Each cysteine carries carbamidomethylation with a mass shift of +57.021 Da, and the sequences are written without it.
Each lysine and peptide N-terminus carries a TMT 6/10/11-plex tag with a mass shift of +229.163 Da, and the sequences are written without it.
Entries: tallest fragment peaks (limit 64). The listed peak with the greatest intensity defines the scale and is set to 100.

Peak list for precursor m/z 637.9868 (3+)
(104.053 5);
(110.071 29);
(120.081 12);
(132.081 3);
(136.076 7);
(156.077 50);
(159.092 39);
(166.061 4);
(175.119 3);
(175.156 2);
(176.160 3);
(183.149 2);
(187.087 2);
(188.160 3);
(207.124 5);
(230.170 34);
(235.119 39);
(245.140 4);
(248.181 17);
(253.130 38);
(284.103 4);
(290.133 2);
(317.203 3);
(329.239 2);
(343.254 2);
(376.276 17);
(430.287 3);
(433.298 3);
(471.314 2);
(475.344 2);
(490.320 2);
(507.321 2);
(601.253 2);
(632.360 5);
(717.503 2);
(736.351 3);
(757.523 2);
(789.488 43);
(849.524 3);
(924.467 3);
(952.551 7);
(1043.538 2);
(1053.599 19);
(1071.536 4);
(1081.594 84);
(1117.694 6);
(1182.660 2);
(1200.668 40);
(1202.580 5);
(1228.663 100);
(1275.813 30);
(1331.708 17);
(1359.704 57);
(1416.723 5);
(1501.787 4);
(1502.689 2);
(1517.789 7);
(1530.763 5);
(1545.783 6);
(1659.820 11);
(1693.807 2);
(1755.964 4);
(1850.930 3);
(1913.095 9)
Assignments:
imm(M)	104.053
imm(H)	110.071
imm(F)	120.081
imm(Y)	136.076
y1	156.077
imm(W)	159.092
intact tag	230.170
y2-H2O	235.119
y2	253.130
b1	317.203
b3	789.488
b4	952.551
a5	1053.599
b5	1081.594
a6	1200.668
b6	1228.663
a7	1331.708
b7	1359.704
a8	1517.789
b8	1545.783
b9	1659.820
Leading candidate: SKDYEFMWNPH (0.99)
PTMs: only the fixed ones
Elemental formula: C83[13C]8H128N18[15N]2O23S
Monoisotopic mass: 1910.9391 Da
Error: -0.3 ppm
Matched intensity: 77%
Cleavages seen: 9 of 10
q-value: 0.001
Observed mass: 1910.939 Da
Specificity: one end was not made by the enzyme
Residues the ladder does not order: K2-D3

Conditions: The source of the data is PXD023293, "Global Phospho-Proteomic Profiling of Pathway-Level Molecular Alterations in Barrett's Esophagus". The analysed material came from Homo sapiens. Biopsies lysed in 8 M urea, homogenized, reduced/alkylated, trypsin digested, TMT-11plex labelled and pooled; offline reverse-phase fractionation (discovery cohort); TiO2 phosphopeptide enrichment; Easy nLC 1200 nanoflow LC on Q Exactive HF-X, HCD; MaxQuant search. Recorded for this sample: material: esophageal biopsy; multiplexed: Barrett's esophagus, paired adjacent normal and non-Barrett's control biopsies. Digestion protease: trypsin. The spectra were recorded on Q Exactive HF-X. Fragment m/z values are singly charged equivalents where a charge could be assigned, and as recorded otherwise.